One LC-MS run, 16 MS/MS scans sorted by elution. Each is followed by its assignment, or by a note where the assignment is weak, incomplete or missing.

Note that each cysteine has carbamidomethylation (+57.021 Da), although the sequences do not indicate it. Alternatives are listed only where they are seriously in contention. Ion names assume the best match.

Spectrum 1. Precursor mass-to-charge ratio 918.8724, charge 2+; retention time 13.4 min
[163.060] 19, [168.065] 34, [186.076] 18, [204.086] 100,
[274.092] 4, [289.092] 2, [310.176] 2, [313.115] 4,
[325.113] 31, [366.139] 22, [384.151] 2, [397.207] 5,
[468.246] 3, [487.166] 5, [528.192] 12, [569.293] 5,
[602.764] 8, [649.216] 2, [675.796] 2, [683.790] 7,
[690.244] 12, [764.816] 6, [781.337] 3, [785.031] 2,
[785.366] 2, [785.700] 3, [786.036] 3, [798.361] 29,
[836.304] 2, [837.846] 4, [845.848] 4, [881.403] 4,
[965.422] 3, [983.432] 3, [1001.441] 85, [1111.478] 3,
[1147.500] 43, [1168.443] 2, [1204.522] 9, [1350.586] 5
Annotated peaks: 310.176 (y2 +YK), 397.207 (y3 +S), 468.246 (y4 +A), 569.293 (y5 +T), 313.115 (b3-H2O), 384.151 (b4-H2O), 168.065 (HexNAc-2H2O oxonium), 186.076 (HexNAc-H2O oxonium), 204.086 (HexNAc oxonium), 366.139 (HexHexNAc oxonium), 528.192 (Hex2HexNAc oxonium), 602.764 (Y2++), 675.796 (Y2+Fuc++), 683.790 (Y3++), 764.816 (Y4++), 798.361 (Y0), 845.848 (Y5++), 1001.441 (Y1), 1147.500 (Y1+Fuc), 1204.522 (Y2), 1350.586 (Y2+Fuc)
Best hit: N(HexNAc2Hex3Fuc1)DTASYK [0.90]

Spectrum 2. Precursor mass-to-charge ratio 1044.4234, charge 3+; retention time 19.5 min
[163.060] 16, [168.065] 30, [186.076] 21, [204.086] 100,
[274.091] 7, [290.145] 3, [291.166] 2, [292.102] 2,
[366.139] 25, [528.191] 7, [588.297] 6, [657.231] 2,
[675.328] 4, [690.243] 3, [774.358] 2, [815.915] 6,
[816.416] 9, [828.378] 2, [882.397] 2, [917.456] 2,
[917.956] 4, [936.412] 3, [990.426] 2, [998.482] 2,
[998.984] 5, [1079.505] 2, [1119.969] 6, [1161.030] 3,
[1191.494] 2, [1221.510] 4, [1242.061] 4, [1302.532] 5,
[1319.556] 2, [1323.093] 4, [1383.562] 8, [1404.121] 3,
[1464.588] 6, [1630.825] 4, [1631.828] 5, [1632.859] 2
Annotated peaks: 291.166 (y3 +GSK), 588.297 (y6 +PAE), 675.328 (y7 +S), 1191.494 (y11), 1319.556 (y12 +Q), 1302.532 (y12-NH3), 168.065 (HexNAc-2H2O oxonium), 186.076 (HexNAc-H2O oxonium), 204.086 (HexNAc oxonium), 366.139 (HexHexNAc oxonium), 528.191 (Hex2HexNAc oxonium), 1119.969 (Y1++), 1221.510 (Y2++), 1383.562 (Y4++), 1464.588 (Y5++)
Best hit: ENGTDTVQEEEESPAEGSK plus an N-glycan near 1095 Da; its composition is open [0.90]

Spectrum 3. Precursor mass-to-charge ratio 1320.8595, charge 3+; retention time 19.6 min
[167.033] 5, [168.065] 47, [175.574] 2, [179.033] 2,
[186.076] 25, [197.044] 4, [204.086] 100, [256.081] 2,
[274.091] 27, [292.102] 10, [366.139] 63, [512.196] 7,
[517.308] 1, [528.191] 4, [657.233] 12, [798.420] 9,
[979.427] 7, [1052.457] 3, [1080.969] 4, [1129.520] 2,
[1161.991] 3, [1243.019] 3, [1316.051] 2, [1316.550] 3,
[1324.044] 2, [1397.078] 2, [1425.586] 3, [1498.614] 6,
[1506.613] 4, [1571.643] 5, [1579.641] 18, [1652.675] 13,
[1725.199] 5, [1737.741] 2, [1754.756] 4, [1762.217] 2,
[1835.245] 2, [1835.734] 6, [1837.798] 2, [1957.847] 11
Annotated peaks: 517.308 (y4), 798.420 (y7 +GSH), 1129.520 (y10 +SED), 168.065 (HexNAc-2H2O oxonium), 186.076 (HexNAc-H2O oxonium), 204.086 (HexNAc oxonium), 274.091 (NeuAc-H2O oxonium), 292.102 (NeuAc oxonium), 366.139 (HexHexNAc oxonium), 512.196 (HexHexNAcFuc oxonium), 528.191 (Hex2HexNAc oxonium), 657.233 (HexHexNAcNeuAc oxonium), 979.427 (Y1++), 1052.457 (Y1+Fuc++), 1080.969 (Y2++), 1161.991 (Y3++), 1243.019 (Y4++), 1324.044 (Y5++), 1754.756 (Y0), 1957.847 (Y1)
Best hit: GYYNQSEDGSHTLQR, glycosylated (about 2206 Da of glycan, composition uncertain) [0.90]

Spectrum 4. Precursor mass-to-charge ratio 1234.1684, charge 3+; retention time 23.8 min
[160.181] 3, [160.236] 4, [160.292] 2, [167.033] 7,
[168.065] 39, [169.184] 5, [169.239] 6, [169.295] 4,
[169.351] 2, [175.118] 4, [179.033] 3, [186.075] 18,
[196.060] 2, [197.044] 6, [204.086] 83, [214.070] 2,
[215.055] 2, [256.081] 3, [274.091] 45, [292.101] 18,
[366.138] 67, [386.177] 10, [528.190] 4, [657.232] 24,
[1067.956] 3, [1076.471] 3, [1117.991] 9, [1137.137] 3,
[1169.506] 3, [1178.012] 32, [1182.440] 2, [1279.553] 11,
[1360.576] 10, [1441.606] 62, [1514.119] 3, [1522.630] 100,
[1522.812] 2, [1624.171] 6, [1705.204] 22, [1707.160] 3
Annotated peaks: no ion series assigned
Best hit: not identified

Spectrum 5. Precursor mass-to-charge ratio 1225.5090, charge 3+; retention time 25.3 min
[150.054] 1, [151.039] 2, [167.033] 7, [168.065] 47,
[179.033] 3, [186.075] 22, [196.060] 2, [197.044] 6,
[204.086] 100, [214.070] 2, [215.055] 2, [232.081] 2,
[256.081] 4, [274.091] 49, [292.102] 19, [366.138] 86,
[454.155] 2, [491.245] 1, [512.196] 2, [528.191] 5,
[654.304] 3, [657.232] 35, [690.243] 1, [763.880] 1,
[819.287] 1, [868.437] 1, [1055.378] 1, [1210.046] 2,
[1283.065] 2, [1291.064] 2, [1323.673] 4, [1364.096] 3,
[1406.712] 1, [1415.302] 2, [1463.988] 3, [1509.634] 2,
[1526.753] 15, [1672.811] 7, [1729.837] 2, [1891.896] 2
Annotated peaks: 491.245 (y4), 654.304 (y5 +Y), 868.437 (y7 +TL), 168.065 (HexNAc-2H2O oxonium), 186.075 (HexNAc-H2O oxonium), 204.086 (HexNAc oxonium), 274.091 (NeuAc-H2O oxonium), 292.102 (NeuAc oxonium), 366.138 (HexHexNAc oxonium), 512.196 (HexHexNAcFuc oxonium), 528.191 (Hex2HexNAc oxonium), 657.232 (HexHexNAcNeuAc oxonium), 763.880 (Y1++), 1323.673 (Y0), 1526.753 (Y1), 1672.811 (Y1+Fuc), 1729.837 (Y2), 1891.896 (Y3)
Best hit: IVN(HexNAc4Hex5Fuc1NeuAc2)ETLYENTK [0.90]

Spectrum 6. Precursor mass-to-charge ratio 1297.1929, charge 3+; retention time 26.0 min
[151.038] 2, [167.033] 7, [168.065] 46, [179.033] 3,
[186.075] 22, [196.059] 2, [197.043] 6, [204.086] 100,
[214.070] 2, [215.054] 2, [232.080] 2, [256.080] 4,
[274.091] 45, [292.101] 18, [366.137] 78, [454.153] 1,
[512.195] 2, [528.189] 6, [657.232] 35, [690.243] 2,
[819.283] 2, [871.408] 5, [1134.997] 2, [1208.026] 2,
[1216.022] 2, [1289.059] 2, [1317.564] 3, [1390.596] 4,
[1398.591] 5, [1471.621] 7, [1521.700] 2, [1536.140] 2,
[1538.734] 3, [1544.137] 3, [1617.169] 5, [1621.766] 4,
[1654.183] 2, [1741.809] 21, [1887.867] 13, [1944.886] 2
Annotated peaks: no ion series assigned
Best hit: unknown

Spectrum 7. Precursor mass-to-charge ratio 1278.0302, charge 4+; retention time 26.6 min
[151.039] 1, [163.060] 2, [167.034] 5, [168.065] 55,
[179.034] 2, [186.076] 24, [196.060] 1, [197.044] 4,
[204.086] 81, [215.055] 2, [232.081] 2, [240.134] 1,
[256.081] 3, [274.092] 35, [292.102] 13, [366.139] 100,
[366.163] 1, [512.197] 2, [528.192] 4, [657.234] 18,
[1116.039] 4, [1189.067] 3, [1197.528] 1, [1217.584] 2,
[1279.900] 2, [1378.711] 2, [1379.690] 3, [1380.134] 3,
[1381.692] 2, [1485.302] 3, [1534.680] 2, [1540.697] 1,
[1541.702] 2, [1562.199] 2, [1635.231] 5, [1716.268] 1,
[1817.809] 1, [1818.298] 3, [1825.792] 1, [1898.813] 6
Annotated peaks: no ion series assigned
Best hit: none found

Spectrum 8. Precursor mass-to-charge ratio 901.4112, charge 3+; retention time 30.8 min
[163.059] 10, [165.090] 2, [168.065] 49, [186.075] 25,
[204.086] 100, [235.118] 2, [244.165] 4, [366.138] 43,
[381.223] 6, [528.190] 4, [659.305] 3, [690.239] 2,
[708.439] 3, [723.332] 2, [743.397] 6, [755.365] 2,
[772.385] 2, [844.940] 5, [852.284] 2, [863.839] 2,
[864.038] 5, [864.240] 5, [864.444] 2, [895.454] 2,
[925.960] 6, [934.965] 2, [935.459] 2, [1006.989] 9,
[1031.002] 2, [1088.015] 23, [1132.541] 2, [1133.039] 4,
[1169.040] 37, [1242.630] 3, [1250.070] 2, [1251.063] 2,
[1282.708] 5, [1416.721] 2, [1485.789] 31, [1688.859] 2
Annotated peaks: 244.165 (y2 +PK), 381.223 (y3 +H), 708.439 (y6 +TLI), 659.305 (b6-NH3), 772.385 (b7-NH3), 168.065 (HexNAc-2H2O oxonium), 186.075 (HexNAc-H2O oxonium), 204.086 (HexNAc oxonium), 366.138 (HexHexNAc oxonium), 528.190 (Hex2HexNAc oxonium), 743.397 (Y1++), 844.940 (Y2++), 925.960 (Y3++), 1006.989 (Y4++), 1088.015 (Y5++), 1282.708 (Y0), 1485.789 (Y1), 1688.859 (Y2), 235.118 (HP internal)
Best hit: AEFN(HexNAc3Hex5)ITLIHPK [0.90]

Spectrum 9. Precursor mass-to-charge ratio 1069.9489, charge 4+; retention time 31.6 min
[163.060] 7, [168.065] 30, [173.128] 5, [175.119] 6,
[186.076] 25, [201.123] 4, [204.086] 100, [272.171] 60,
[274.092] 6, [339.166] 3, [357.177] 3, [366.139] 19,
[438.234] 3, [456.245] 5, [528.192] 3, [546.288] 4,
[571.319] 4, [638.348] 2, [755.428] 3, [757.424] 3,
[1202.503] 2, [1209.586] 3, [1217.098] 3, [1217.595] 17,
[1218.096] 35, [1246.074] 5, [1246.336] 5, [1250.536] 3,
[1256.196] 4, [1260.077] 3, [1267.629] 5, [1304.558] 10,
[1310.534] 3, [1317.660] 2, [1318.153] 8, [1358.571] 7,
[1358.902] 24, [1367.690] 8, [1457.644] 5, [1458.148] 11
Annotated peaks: no ion series assigned
Best hit: not identified

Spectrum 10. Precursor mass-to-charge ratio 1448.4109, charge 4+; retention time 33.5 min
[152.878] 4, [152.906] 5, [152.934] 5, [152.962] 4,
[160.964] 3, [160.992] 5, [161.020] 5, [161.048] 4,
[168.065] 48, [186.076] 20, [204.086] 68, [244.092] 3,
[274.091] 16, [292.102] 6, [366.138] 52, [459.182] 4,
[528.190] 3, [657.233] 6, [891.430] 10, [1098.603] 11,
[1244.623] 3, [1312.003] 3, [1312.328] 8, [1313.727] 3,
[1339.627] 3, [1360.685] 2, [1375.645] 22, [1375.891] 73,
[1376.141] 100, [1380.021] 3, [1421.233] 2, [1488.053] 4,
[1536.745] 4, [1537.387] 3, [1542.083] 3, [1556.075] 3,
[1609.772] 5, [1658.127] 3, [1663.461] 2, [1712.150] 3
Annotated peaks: no ion series assigned
Best hit: not identified

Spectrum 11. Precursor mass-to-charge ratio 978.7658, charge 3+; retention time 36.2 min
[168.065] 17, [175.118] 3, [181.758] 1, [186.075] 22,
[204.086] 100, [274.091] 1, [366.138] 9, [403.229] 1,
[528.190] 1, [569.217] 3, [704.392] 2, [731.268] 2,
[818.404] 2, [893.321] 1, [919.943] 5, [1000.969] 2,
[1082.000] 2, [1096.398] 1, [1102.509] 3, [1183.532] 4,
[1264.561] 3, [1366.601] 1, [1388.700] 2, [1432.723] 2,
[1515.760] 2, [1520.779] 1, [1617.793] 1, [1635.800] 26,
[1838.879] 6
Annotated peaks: 175.118 (y1 +R), 403.229 (y3 +LD), 704.392 (y6 +TSI), 168.065 (HexNAc-2H2O oxonium), 186.075 (HexNAc-H2O oxonium), 204.086 (HexNAc oxonium), 366.138 (HexHexNAc oxonium), 528.190 (Hex2HexNAc oxonium), 818.404 (Y1++), 919.943 (Y2++), 1000.969 (Y3++), 1082.000 (Y4++), 1432.723 (Y0), 1635.800 (Y1), 1838.879 (Y2)
Best hit: DTGELN(HexNAc5Hex3)VTSILDR [0.90]

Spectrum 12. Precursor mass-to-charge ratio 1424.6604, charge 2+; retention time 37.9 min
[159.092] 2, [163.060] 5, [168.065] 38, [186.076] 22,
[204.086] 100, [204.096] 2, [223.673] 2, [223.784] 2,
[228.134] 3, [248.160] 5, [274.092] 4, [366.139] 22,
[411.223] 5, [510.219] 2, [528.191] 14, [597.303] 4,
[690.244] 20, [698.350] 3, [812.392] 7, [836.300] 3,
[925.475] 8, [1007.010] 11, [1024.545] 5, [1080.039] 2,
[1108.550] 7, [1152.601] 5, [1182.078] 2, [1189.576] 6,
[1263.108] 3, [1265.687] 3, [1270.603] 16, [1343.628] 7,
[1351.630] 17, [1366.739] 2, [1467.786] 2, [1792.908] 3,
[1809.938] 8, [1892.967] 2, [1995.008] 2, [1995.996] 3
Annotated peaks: 248.160 (y2 +TK), 411.223 (y3 +Y), 597.303 (y4 +W), 698.350 (y5 +T), 812.392 (y6 +N), 925.475 (y7 +L), 1024.545 (y8 +V), 1152.601 (y9 +Q), 1265.687 (y10 +L), 1366.739 (y11 +T), 1467.786 (y12 +T), 228.134 (b2 +LN), 168.065 (HexNAc-2H2O oxonium), 186.076 (HexNAc-H2O oxonium), 204.086 (HexNAc oxonium), 366.139 (HexHexNAc oxonium), 528.191 (Hex2HexNAc oxonium), 1007.010 (Y1++), 1080.039 (Y1+Fuc++), 1108.550 (Y2++), 1189.576 (Y3++), 1270.603 (Y4++), 1351.630 (Y5++), 1809.938 (Y0), 159.092 (immonium W)
Best hit: LNDTTLQVLNTWYTK carrying about 1038 Da of N-glycan of unsettled composition [0.90]

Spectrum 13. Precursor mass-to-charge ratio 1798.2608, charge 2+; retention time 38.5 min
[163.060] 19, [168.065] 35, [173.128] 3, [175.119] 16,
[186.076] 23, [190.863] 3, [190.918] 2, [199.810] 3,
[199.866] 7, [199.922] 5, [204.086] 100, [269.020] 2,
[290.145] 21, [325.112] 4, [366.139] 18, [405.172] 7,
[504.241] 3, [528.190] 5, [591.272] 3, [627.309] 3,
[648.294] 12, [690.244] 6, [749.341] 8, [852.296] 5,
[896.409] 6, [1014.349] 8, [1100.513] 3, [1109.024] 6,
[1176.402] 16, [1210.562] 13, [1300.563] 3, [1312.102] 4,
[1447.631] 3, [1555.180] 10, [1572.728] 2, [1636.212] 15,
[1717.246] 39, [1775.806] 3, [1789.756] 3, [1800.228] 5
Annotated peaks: 175.119 (y1 +R), 290.145 (y2 +D), 405.172 (y3 +D), 504.241 (y4 +V), 591.272 (y5 +S), 648.294 (y6 +G), 749.341 (y7 +T), 896.409 (y8 +F), 1572.728 (y14), 627.309 (b8-H2O), 173.128 (a2), 168.065 (HexNAc-2H2O oxonium), 186.076 (HexNAc-H2O oxonium), 204.086 (HexNAc oxonium), 366.139 (HexHexNAc oxonium), 528.190 (Hex2HexNAc oxonium), 1109.024 (Y0++), 1210.562 (Y1++), 1312.102 (Y2++), 1555.180 (Y5++)
Best hit: SLGSGGSVSQLFSN(HexNAc2Hex6)FTGSVDDR [0.90]

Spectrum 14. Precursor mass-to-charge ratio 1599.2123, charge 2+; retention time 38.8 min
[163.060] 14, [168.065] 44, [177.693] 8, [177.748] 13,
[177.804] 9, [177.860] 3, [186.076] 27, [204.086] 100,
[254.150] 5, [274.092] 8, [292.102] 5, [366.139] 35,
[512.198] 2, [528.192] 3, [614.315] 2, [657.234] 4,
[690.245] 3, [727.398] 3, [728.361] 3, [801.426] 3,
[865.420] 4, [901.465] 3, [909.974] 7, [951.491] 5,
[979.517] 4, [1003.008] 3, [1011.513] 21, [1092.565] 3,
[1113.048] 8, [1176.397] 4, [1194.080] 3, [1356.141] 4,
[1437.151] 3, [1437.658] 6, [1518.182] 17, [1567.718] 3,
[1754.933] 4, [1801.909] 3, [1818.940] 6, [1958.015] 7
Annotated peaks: 728.361 (y6), 865.420 (y7 +H), 1092.565 (y9 +LN), 614.315 (b6), 727.398 (b7 +L), 801.426 (y7-CH4SO), 254.150 (b3-H2O), 168.065 (HexNAc-2H2O oxonium), 186.076 (HexNAc-H2O oxonium), 204.086 (HexNAc oxonium), 366.139 (HexHexNAc oxonium), 528.192 (Hex2HexNAc oxonium), 909.974 (Y0++), 1011.513 (Y1++), 1113.048 (Y2++), 1194.080 (Y3++), 1356.141 (Y5++), 1818.940 (Y0)
Best hit: LSALDNLLNHSSM(ox)FLK carrying about 1378 Da of N-glycan of unsettled composition [0.90]

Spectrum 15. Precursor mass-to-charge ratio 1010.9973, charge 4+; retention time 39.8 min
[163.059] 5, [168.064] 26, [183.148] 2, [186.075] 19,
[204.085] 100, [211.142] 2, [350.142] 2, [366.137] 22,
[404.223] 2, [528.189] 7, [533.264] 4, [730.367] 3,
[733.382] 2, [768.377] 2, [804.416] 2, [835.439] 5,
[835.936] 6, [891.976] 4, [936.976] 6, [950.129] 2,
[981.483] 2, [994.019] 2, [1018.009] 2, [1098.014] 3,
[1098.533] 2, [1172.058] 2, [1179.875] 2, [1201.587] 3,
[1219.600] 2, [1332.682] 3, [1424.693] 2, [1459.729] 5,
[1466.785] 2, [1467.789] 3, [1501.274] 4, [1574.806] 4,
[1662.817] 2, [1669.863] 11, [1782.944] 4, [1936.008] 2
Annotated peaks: no ion series assigned
Best hit: unassigned

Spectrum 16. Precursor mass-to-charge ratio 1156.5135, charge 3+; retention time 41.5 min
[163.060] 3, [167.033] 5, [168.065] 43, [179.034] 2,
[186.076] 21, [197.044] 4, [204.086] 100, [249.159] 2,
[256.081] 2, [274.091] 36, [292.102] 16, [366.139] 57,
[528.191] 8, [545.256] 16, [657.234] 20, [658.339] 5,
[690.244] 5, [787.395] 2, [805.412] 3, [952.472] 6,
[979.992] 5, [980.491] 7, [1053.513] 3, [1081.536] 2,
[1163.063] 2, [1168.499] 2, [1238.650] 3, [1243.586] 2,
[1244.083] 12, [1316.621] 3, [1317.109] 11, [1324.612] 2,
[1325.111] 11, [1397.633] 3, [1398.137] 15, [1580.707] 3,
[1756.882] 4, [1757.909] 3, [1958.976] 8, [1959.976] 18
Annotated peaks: 545.256 (y5), 658.339 (y6 +L), 805.412 (y7 +F), 952.472 (y8 +F), 787.395 (b8-NH3), 1081.536 (b10-NH3), 249.159 (a2), 168.065 (HexNAc-2H2O oxonium), 186.076 (HexNAc-H2O oxonium), 204.086 (HexNAc oxonium), 366.139 (HexHexNAc oxonium), 528.191 (Hex2HexNAc oxonium), 979.992 (Y1++), 1243.586 (Y4++), 1324.612 (Y5++), 1958.976 (Y1), 980.491 (Y1++ M+1), 1959.976 (Y1 M+1)
Best hit: YLGNATAIFFLPDEGK carrying about 1712 Da of N-glycan of unsettled composition [0.90]

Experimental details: Cleavage enzyme: trypsin. Fragmented by HCD.